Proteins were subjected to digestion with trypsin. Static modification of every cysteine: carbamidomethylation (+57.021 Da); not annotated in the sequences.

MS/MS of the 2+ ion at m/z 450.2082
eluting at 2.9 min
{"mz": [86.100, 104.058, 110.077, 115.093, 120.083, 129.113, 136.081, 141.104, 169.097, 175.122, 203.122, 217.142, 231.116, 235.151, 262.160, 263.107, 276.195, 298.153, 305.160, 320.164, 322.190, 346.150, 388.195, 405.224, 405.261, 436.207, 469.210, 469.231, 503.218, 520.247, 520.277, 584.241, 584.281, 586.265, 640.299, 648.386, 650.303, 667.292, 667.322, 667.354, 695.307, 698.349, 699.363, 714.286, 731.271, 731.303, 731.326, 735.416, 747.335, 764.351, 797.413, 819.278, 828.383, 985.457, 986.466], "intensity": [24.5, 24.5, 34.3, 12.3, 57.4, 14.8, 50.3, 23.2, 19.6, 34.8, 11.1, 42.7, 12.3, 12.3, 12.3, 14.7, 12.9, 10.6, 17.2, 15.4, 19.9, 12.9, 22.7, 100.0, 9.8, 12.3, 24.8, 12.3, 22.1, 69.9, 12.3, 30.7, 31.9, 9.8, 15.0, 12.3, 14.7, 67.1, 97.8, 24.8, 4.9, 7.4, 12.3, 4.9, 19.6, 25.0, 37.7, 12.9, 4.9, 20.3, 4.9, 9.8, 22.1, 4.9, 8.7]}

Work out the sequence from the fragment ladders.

Given a precursor m/z of 450.2082 and a charge of 2+, the neutral mass equals 898.402 Da.

y-ion series, C-terminus onward, starting at 19.018 (water plus a proton):
y1 175.122: +156.104 = R
y2 322.190: +147.068 = F
y3 469.231: +147.041 = M(+15.99)
y4 584.241: +115.010 = D
y5 731.326: +147.085 = F
y6 828.383: +97.057 = P
Final y -> MH+: 71.03 = A

The matched sequence, APFDM[Oxidation]FR, has a theoretical mass of 898.401 Da.

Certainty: 99%
Fragment ions: 120.083 is F immonium, 129.113 is R immonium, 141.104 is a2, 169.097 is b2, 175.122 is y1, 298.153 is b3-H2O, 305.160 is y2-NH3, 322.190 is y2, 405.224 is y3-CH4SO, 469.231 is y3, 584.241 is y4, 667.322 is y5-CH4SO, 714.286 is y5-NH3, 731.326 is y5, 828.383 is y6